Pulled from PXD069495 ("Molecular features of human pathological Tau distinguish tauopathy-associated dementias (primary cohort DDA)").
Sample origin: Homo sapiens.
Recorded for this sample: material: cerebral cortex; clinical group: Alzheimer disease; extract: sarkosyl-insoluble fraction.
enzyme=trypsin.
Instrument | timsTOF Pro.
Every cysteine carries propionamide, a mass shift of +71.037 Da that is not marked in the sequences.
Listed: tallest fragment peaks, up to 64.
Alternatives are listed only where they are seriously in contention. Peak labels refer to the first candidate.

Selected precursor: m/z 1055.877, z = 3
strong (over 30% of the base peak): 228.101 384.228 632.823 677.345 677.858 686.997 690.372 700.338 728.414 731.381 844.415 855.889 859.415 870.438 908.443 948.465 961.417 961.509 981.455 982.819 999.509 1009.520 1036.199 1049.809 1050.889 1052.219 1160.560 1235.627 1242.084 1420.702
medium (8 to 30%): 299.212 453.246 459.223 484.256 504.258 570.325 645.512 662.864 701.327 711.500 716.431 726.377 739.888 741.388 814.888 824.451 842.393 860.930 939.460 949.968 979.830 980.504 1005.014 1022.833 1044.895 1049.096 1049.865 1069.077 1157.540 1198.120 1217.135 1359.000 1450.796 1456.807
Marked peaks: no ion series assigned
Assignment: unknown
Neutral mass: 3164.609 Da